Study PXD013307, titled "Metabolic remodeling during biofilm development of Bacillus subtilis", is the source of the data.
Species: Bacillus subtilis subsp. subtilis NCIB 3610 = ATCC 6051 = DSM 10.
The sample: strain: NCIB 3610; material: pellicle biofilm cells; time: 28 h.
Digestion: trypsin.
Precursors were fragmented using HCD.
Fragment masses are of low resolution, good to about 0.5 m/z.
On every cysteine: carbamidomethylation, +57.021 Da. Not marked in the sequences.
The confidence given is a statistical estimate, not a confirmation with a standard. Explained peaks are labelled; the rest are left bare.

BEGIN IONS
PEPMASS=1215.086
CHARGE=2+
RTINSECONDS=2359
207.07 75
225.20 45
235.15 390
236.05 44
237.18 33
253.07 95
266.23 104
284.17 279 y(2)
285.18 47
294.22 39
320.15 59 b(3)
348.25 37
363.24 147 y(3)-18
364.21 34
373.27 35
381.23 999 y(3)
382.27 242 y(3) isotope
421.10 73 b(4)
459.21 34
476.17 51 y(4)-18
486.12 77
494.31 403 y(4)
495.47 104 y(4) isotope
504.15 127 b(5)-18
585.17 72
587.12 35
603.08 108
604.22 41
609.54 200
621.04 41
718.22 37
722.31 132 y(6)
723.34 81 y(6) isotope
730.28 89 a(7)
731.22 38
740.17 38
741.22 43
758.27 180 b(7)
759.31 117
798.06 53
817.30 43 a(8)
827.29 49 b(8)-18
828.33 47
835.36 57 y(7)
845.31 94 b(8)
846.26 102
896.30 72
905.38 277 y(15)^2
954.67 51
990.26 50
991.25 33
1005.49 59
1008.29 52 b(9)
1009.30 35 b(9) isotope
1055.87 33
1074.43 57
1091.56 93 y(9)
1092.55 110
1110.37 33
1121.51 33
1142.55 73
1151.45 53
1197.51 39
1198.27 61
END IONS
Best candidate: GMMTTVHSYTNDQQILDLPHK, 0.99
PTMs: none
Matched intensity: 57%
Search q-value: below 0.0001
Protein: Glyceraldehyde-3-phosphate dehydrogenase 1 (gapA, P09124)
Organism: Bacillus subtilis
Order not fixed by the main ion series: G1-M3, T5-V6, T10-D12, L16-D17, H20-K21